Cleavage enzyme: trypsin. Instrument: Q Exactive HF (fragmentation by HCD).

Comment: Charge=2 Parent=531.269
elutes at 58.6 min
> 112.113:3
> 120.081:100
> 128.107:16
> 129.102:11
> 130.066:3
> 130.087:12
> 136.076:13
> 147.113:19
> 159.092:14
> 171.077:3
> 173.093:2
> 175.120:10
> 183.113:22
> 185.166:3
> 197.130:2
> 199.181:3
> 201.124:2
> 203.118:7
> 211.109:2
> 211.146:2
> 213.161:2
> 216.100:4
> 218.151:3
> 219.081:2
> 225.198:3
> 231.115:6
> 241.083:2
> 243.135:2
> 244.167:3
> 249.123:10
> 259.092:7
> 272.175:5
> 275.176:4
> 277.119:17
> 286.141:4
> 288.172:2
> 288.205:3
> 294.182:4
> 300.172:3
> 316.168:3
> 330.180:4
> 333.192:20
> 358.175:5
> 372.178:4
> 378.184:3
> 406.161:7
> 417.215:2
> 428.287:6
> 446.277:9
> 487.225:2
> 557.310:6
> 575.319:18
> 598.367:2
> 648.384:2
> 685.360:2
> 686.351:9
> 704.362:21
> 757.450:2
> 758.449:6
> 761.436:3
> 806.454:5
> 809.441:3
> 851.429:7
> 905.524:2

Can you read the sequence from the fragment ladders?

The neutral mass is 1060.523 Da for the 2+ precursor at m/z 531.269.

y series read C-terminus first; origin at water plus a proton (19.018):
y1 147.113: +128.095 = K
y2 333.192: +186.079 = W
y3 446.277: +113.085 = L/I
y4 575.319: +129.042 = E
y5 704.362: +129.043 = E
y6 851.429: +147.067 = F
MH+ exceeds the last y ion by 210.10, corresponding to residues left unassigned

From the N-terminus, the b series, with one proton (1.007) as its origin:
b(n) 211.109: +210.102 = residues left unassigned
b(n) 358.175: +147.066 = F
b(n) 487.225: +129.050 = E

Combined: {210.102}FEELWK. These steps give only the mass of each gap. L is written for L/I.

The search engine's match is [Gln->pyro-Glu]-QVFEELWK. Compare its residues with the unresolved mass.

210.102 Da is [Gln->pyro-Glu]-QV, whose residues add up to 210.100.
Total: 1060.523 Da calculated, 1060.523 Da from the precursor.

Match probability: 99%
Peak labels: [(120.081, "immonium F"), (129.102, "y1-H2O"), (130.087, "y1-NH3"), (147.113, "y1"), (159.092, "immonium W"), (183.113, "a2"), (211.109, "b2"), (241.083, "int EE-H2O"), (243.135, "int EL"), (249.123, "int FE-CO"), (259.092, "int EE"), (272.175, "int LW-CO"), (277.119, "int FE"), (300.172, "int LW"), (316.168, "y2-NH3"), (330.180, "a3"), (333.192, "y2"), (358.175, "b3"), (372.178, "int EEL"), (406.161, "int FEE"), (417.215, "y6-H2O++"), (446.277, "y3"), (487.225, "b4"), (557.310, "y4-H2O"), (575.319, "y4"), (686.351, "y5-H2O"), (704.362, "y5"), (851.429, "y6")]